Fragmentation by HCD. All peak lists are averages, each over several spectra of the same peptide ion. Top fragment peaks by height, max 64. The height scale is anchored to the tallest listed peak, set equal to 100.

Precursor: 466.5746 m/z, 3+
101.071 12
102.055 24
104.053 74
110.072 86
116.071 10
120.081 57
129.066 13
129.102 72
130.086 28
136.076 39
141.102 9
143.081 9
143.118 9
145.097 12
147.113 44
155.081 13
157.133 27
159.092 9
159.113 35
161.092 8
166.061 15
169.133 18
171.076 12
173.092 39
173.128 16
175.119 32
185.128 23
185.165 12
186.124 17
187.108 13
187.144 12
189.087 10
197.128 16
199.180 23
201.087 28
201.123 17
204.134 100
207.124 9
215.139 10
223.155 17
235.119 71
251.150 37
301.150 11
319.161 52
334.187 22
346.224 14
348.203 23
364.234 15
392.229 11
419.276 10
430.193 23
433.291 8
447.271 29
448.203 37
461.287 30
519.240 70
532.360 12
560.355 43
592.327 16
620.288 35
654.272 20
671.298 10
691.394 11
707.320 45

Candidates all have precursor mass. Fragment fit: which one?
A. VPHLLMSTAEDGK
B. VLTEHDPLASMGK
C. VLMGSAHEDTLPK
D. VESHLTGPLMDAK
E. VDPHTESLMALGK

Candidate A: VPHLLMSTAEDGK. Matched b and y fragment ions: 12 for A, 2 for B, 1 for C, 2 for D and 4 for E.

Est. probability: 99%
Matched peaks:
| m/z | ion |
|---|---|
| 102.055 | immonium E |
| 104.053 | immonium M |
| 110.072 | immonium H |
| 129.102 | y1-H2O |
| 130.086 | y1-NH3 |
| 145.097 | int. TA-CO |
| 147.113 | y1 |
| 155.081 | int. TA-H2O |
| 161.092 | int. ST-CO |
| 169.133 | a2 |
| 171.076 | int. ST-H2O |
| 173.092 | int. TA |
| 186.124 | y2-H2O |
| 187.108 | y2-NH3 |
| 189.087 | int. ST |
| 197.128 | b2 |
| 201.087 | int. AE |
| 204.134 | y2 |
| 207.124 | int. PH-CO |
| 223.155 | int. HL-CO |
| 235.119 | int. PH |
| 251.150 | int. HL |
| 301.150 | y3-H2O |
| 319.161 | y3 |
| 334.187 | b3 |
| 348.203 | int. PHL |
| 364.234 | int. HLL |
| 419.276 | a4 |
| 430.193 | y4-H2O |
| 447.271 | b4 |
| 448.203 | y4 |
| 461.287 | int. PHLL |
| 519.240 | y5 |
| 532.360 | a5 |
| 560.355 | b5 |
| 592.327 | int. PHLLM |
| 620.288 | y6 |
| 691.394 | b6 |
| 707.320 | y7 |